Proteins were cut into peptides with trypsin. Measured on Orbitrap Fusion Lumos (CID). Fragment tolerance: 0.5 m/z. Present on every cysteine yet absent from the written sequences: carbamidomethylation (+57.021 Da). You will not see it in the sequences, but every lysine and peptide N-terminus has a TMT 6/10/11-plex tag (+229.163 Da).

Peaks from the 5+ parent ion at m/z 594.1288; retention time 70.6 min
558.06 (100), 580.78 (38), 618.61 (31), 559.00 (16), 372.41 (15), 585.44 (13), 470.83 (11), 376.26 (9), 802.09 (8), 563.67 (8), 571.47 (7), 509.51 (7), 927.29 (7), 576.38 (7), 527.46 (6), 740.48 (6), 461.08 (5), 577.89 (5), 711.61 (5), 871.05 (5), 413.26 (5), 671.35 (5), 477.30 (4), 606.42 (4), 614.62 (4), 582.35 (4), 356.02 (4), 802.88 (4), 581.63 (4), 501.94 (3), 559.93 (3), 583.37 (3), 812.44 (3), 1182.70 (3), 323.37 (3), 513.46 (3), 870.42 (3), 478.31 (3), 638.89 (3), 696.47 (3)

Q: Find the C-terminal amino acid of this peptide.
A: K, that is, lysine.

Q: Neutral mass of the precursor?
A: M = (m/z − 1.00728) × 5 = 2965.608 Da.

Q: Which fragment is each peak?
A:
* 376.26 = y1+
* 509.51 = y7++
* 558.06 = y8++
* 614.62 = y9++
* 696.47 = b4+
* 413.26 = b5++
* 470.83 = b6++
* 527.46 = b7++
* 1182.70 = b8+
* 802.09 = b12++
* 580.78 = b13+++
* 618.61 = b14+++

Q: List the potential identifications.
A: ELSHEDLEPPPEHIPPPPRPPK
Estimated confidence: 99%

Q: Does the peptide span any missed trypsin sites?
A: Zero missed sites.

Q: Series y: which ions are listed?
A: y1, y7, y8 and y9.

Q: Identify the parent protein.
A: Tyrosine-protein phosphatase non-receptor type 1 (PTPN1, P18031), residues 293 to 314.